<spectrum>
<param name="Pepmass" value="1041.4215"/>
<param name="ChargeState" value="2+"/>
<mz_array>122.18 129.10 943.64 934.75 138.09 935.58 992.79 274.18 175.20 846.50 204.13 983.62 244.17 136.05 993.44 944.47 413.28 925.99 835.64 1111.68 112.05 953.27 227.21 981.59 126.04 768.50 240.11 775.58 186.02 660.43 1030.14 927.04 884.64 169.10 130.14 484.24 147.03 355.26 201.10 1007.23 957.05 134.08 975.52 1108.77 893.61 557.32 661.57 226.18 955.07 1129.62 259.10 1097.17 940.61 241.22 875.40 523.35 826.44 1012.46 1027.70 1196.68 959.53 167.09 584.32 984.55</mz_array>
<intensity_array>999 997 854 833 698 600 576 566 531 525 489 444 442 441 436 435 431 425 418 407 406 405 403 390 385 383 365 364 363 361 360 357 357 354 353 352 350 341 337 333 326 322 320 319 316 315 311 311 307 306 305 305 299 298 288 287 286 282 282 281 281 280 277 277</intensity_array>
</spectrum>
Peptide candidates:
1. TDDVS(+79.97)EKTS(+79.97)LADQEEVR (25%)
2. TDDVS(+79.97)EKT(+79.97)SLADQEEVR (20%)
3. T(+79.97)DDVSEKTS(+79.97)LADQEEVR (15%)
4. T(+79.97)DDVSEKT(+79.97)SLADQEEVR (10%)
5. another sequence or form (30%)
The peaks do not settle the modification site.
Peak assignments for the leading candidate: 992.79: precursor-H3PO4++ | 274.18: y2 | 175.20: y1 | 846.50: y7 | 413.28: b4-H2O | 775.58: y6 | 660.43: y5 | 1129.62: y10-H3PO4 | 826.44: y13++ | 959.53: y8

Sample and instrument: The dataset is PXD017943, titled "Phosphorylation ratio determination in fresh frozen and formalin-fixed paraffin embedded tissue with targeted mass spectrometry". The sample analysed here came from Homo sapiens. Recorded for this sample: material: formalin-fixed paraffin-embedded brain tissue; clinical group: normal brain. The peptides were measured on Orbitrap Fusion Lumos. Fragment m/z values are accurate only to about 0.5.